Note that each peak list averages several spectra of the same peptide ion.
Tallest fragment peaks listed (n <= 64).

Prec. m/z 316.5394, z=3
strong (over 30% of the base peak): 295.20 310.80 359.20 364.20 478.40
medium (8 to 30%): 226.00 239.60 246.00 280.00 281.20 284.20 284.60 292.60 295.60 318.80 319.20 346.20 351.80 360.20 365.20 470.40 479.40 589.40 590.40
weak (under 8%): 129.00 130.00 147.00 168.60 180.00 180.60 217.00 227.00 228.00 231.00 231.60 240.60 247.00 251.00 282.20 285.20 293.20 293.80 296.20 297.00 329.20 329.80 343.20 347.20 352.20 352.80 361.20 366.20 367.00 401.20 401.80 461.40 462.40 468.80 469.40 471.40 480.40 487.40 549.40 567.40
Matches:
- HIIPQIVK: 99%
Mods: none; Formula: C45H78N12O10; Calculated monoisotopic mass: 946.5964 Da; Cleavages seen: 5 of 7; Stretches of unproven order: H1-I3
Assigned peaks: 147.00 (y(1)+) | 246.00 (y(2)+) | 359.20 (y(3)+) | 487.40 (y(4)+) | 292.60 (y(5)++) | 364.20 (b(3)+) | 589.40 (b(5)+) | 295.20 (b(5)++) | 351.80 (b(6)++) | 346.20 (b(3)-H2O+) | 310.80 (precursor-H2O+++) | 360.20 (y(3)+ M+1) | 365.20 (b(3)+ M+1) | 590.40 (b(5)+ M+1)

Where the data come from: Sample source (organism): Danio rerio. Tandem mass spectra were obtained by CID. Fragments were measured at unit resolution, so match them within 0.5 m/z.